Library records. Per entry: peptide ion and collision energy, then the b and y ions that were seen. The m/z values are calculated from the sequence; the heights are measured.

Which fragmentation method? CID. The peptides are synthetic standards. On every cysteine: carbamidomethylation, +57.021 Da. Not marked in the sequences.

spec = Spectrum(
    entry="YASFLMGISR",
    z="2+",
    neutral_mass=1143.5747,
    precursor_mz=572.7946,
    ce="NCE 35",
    ions={175.119: (3, "y1"), 235.108: (14, "b2"), 262.151: (17, "y2"), 322.140: (6, "b3"), 375.235: (7, "y3"), 432.257: (43, "y4"), 455.744: (5, "y8²⁺"), 469.208: (3, "b4"), 563.297: (100, "y5"), 582.292: (7, "b5"), 676.381: (25, "y6"), 713.333: (17, "b6"), 770.354: (5, "b7"), 823.449: (15, "y7"), 883.438: (13, "b8"), 910.482: (51, "y8"), 970.470: (8, "b9"), 981.519: (3, "y9")}
)

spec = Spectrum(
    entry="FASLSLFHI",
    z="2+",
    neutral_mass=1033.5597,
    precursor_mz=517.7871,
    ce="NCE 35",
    ions={219.113: (27, "b2"), 269.161: (8, "y2"), 306.145: (12, "b3"), 408.734: (5, "y7²⁺"), 416.229: (26, "y3"), 419.229: (13, "b4"), 444.253: (2, "y8²⁺"), 452.240: (30, "b8²⁺"), 506.261: (7, "b5"), 529.313: (19, "y4"), 616.345: (45, "y5"), 619.345: (11, "b6"), 729.429: (16, "y6"), 766.413: (4, "b7"), 816.461: (100, "y7"), 903.472: (21, "b8")}
)

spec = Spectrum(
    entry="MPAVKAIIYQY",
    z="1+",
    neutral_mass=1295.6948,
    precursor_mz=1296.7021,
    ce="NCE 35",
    ions={399.206: (4, "b4"), 527.301: (6, "b5"), 598.338: (12, "b6"), 711.422: (39, "b7"), 824.506: (81, "b8"), 898.503: (8, "y7"), 987.570: (71, "b9"), 997.572: (10, "y8"), 1068.609: (8, "y9"), 1115.628: (100, "b10"), 1165.662: (2, "y10")}
)